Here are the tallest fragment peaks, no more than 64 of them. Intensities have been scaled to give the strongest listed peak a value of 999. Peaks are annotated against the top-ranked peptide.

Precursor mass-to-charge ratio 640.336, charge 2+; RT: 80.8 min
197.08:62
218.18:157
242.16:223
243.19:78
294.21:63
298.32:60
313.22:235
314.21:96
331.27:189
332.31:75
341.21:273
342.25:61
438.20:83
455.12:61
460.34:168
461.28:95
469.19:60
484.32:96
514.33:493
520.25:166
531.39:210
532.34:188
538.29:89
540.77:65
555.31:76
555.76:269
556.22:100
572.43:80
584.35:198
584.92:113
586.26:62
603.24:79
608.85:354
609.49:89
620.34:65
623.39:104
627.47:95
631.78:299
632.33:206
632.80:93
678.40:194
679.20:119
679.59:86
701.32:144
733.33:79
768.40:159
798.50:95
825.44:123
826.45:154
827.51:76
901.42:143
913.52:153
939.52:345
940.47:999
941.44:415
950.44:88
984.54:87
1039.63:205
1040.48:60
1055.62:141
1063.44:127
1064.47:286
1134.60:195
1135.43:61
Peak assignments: y2 218.18, y3 331.27, y4 460.34, y5 531.39, y6 678.40, y7 825.44, y8 939.52, y10^2 555.31, b3 242.16, b4 341.21, y5-NH3 514.33, b5-NH3 438.20, b6-H2O 584.35, a4 or y3-H2O 313.22
Peptide candidates:
1. LGAVNM(ox)FAELAK (0.99)
Modified residues: oxidation on M6 | Molecular formula: C57H94N14O17S | Theoretical neutral mass: 1278.6642 Da | Explained intensity: 29% | Backbone bonds with an ion: 9 of 11 | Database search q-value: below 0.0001 | Protein: ABC transporter domain-containing protein (AB1Y20_005507, A0AB34J6F6) | Residues: 127-138 | Neutral mass: 1278.657 Da

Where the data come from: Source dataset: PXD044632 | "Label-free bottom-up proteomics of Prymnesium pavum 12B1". This one is from Prymnesium parvum. Conditions of this sample: strain: 12B1; material: lyophilized cell pellet; extract: tryptic peptides (urea/SDS lysate). Peptides were produced with trypsin as the protease. Measured on Orbitrap Fusion (CID). Expect fragment mass errors of up to 0.5 m/z.